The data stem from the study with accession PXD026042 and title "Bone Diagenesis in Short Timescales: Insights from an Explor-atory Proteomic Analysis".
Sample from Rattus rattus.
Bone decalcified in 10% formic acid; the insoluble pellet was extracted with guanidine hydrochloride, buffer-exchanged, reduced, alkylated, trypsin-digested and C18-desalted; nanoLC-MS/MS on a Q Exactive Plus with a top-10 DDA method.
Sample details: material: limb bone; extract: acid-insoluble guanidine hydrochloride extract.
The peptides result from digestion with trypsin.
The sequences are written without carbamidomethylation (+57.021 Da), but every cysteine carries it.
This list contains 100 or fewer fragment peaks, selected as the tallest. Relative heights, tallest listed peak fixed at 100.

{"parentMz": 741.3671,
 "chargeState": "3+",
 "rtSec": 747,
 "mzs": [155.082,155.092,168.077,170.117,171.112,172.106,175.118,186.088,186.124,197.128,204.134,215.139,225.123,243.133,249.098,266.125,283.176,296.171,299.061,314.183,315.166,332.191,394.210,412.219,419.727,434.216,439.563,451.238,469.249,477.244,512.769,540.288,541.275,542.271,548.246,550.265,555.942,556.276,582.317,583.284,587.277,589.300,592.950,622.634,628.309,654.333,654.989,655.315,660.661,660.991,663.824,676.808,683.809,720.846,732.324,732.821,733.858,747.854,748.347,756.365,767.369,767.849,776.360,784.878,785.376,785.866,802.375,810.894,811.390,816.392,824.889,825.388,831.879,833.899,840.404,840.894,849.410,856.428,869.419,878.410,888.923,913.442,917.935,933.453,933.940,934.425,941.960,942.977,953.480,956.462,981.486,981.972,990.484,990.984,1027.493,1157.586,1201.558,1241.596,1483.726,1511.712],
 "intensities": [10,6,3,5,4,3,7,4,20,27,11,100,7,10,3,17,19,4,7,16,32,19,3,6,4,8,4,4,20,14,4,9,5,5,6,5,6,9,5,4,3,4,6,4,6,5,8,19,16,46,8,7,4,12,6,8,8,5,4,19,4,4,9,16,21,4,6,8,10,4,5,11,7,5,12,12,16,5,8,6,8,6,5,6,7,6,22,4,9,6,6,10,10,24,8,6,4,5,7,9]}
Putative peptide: ELPGKEGNRVDASSQNAHQGK (prob. 99%)
Chemical formula: C90H148N32O34 | Cleavages seen: 16 of 20 | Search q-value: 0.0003 | Protein match: Matrix extracellular phosphoglycoprotein (Mepe, Q9ES02) | Order not shown by the fragments: E1-L2, N8-R9, V10-D11, G20-K21
Annotated peaks:
| m/z | ion |
|---|---|
| 155.082 | int PG |
| 186.088 | int NA |
| 186.124 | y2-H2O |
| 204.134 | y2 |
| 215.139 | a2 |
| 225.123 | b2-H2O |
| 243.133 | b2 |
| 266.125 | int HQ |
| 283.176 | int PGK |
| 314.183 | y3-H2O |
| 315.166 | y3-NH3 |
| 332.191 | y3 |
| 412.219 | int PGKE |
| 451.238 | y4-H2O |
| 469.249 | y4 |
| 540.288 | y5 |
| 583.284 | int PGKEGN |
| 589.300 | b11-H2O^2 |
| 628.309 | y18^3 |
| 654.333 | b6 |
| 660.661 | y19^3 |
| 720.846 | b14^2 |
| 747.854 | y14-NH3^2 |
| 756.365 | y14^2 |
| 776.360 | b15-NH3^2 |
| 784.878 | b15^2 |
| 785.376 | b15^2 13C |
| 840.404 | y16-H2O^2 |
| 840.894 | y16-NH3^2 |
| 849.410 | y16^2 |
| 869.419 | y8 |
| 913.442 | y17^2 |
| 933.453 | y18-NH3^2 |
| 941.960 | y18^2 |
| 956.462 | y9 |
| 981.486 | y19-H2O^2 |
| 981.972 | y19-NH3^2 |
| 990.484 | y19^2 |
| 990.984 | y19^2 13C |
| 1027.493 | y10 |
| 1241.596 | y12 |
| 1511.712 | y14 |